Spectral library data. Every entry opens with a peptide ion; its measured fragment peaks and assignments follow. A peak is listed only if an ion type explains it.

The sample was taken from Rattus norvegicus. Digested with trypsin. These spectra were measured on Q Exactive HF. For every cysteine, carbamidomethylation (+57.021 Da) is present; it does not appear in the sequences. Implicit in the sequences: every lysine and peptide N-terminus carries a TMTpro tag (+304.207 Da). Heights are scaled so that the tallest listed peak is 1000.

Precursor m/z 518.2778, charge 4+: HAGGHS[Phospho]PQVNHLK
110.071  1000 <imm H> | 221.640  98 <b1++> | 226.119  64 <int. PQ> | 305.214  127 <intact tag> | 325.187  31 <int. PQV> | 351.235  73 <y3++> | 382.710  77 <b5++> | 414.278  64 <a1> |
442.273  131 <b1> | 451.319  589 <y1> | 465.746  65 <b7-H3PO4++> | 513.309  72 <b2> | 529.774  107 <b8-H3PO4++> | 561.833  38 <y7-NH3++> | 564.404  372 <y2> | 578.764  72 <b8++> |
579.312  52 <b9-H3PO4++> | 599.356  35 <a4> | 604.856  82 <y8-H3PO4++> | 627.356  133 <b4> | 628.299  44 <b9++> | 685.321  60 <b10++> | 701.463  67 <y3> | 730.404  47 <y11-H3PO4++> |
764.414  35 <b5> | 815.505  60 <y4> | 833.433  490 <b6-H3PO4> | 1139.680  112 <y7> | 1271.654  249 <b10-H3PO4> | 1408.712  45 <b11-H3PO4>
P(correct): 0.99

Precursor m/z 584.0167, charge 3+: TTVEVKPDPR
112.087  13 <imm R-NH3> | 158.092  11 <y1-NH3> | 175.119  150 <y1> | 254.161  27 <y2-H2O> | 255.145  65 <y2-NH3> | 272.172  1000 <y2> | 305.215  33 <intact tag> | 406.262  24 <b1> |
507.310  25 <b2> | 606.379  29 <b3> | 645.390  29 <int. KPD> | 735.422  76 <b4> | 744.458  28 <int. VKPD> | 834.490  59 <b5> | 1238.797  13 <a6> | 1266.792  78 <b6> |
1460.862  10 <b8-H2O> | 1478.872  488 <b8> | 1750.036  47 <prec>
P(correct): 0.99

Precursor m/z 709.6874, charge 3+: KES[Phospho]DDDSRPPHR
110.071  280 <imm H> | 175.119  728 <y1> | 506.282  492 <y4> | 737.516  99 <b1> | 749.416  1000 <y6> | 864.441  261 <y7> | 866.557  90 <b2> | 979.471  103 <y8> |
1050.605  103 <b4-H3PO4> | 1165.625  99 <b5-H3PO4> | 1280.660  374 <b6-H3PO4>
P(correct): 0.99

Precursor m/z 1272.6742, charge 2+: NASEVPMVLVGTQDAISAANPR
229.100  14 <int. PM> | 255.145  37 <y2-NH3> | 272.172  59 <y2> | 305.214  27 <intact tag> | 328.169  23 <int. VPM> | 369.188  23 <y3-NH3> | 386.215  19 <y3> | 391.263  17 <a1> |
419.257  126 <b1> | 441.253  14 <int. PMVL> | 457.252  22 <y4> | 462.300  32 <a2> | 490.295  103 <b2> | 528.289  26 <y5> | 549.332  15 <a3> | 577.327  93 <b3> |
615.321  54 <y6> | 678.374  95 <a4> | 688.359  34 <b4-H2O> | 689.343  17 <b4-NH3> | 706.369  655 <b4> | 728.405  26 <y7> | 777.443  129 <a5> | 787.427  14 <b5-H2O> |
788.411  22 <b5-NH3> | 799.442  359 <y8> | 805.437  750 <b5> | 902.490  26 <b6> | 914.468  46 <y9> | 1005.536  14 <a7> | 1033.531  101 <b7> | 1042.527  34 <y10> |
1104.605  18 <a8> | 1132.599  135 <b8> | 1143.575  38 <y11> | 1200.597  261 <y12> | 1245.685  94 <b9> | 1299.665  151 <y13> | 1344.752  74 <b10> | 1401.772  14 <b11> |
1412.750  210 <y14> | 1511.818  74 <y15> | 1642.857  42 <y16> | 1721.893  38 <y17-H2O> | 1739.911  869 <y17> | 1745.906  21 <b14> | 1838.980  107 <y18> | 1968.022  38 <y19> |
2055.055  51 <y20> | 2126.093  31 <y21> | 2544.341  1000 <prec>
P(correct): 0.99